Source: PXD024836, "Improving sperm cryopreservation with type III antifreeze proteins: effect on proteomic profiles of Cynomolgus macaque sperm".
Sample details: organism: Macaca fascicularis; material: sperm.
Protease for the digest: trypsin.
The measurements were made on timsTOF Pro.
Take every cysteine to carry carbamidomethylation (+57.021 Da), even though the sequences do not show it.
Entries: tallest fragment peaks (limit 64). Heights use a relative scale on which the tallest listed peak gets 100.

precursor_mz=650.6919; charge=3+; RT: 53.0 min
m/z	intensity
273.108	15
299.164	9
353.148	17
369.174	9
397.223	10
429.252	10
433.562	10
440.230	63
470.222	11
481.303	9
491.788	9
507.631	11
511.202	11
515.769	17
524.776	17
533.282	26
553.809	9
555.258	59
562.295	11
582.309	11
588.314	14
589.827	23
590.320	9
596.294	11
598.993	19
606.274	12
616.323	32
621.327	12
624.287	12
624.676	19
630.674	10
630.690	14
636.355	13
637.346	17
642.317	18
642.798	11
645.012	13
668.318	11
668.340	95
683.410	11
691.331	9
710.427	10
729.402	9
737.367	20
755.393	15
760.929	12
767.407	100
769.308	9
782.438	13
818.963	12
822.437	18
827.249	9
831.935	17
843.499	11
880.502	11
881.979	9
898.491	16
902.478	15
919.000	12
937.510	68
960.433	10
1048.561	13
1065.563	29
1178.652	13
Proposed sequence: LGTDTK(carb)LIQGLVLDHGAR
Confidence in the match: probable, 85%
Close rivals: something else - unlikely, 15%
Elemental formula: C84H144N26O27; Calculated mass: 1949.0694 Da; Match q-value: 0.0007; Residues whose order the peaks leave open: G2-D4, T5-L7, H15-R18
Peaks accounted for:
y7 767.41
y6 668.34
y9 937.51
y4 440.23
y5 555.26
y10 1065.56
y10++ 533.28
y11++ 589.83
y10-NH3++ 524.78
b7-NH3 755.39
prec-NH3+++ 645.01
y11 1178.65
y14++ 782.44
y17++ 919.00
b5-H2O 470.22
y8 880.50
b4-H2O 369.17
y16-NH3++ 881.98